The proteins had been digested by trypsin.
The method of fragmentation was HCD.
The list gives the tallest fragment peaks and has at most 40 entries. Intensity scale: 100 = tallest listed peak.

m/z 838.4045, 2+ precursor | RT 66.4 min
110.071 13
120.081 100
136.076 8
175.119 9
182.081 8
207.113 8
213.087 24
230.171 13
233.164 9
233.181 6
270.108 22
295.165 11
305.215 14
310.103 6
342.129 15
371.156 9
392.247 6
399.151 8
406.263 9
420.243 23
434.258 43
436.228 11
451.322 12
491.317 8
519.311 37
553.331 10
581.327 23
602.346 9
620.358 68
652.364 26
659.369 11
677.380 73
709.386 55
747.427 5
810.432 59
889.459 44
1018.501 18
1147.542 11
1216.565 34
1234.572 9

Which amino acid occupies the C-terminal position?
Tyrosine, written Y.

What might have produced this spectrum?
[TMTpro]-DVTGPDEESFLY
Posterior probability: 99%
Competing matches: none close

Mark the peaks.
| m/z | ion |
|---|---|
| 120.08 | immonium F |
| 136.08 | immonium Y |
| 182.08 | y1 |
| 213.09 | internal-PD |
| 270.11 | internal-GPD |
| 295.17 | y2 |
| 305.22 | whole tag |
| 342.13 | internal-PDE |
| 371.16 | internal-TGPD |
| 392.25 | a1 |
| 399.15 | internal-GPDE |
| 420.24 | b1 |
| 491.32 | a2 |
| 519.31 | b2 |
| 602.35 | b3-H2O |
| 620.36 | b3 |
| 659.37 | b4-H2O |
| 677.38 | b4 |
| 889.46 | b6 |
| 1018.50 | b7 |
| 1147.54 | b8 |
| 1216.57 | b9-H2O |
| 1234.57 | b9 |

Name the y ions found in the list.
y1 and y2.

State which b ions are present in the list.
b1, b2, b3, b4, b6, b7, b8 and b9.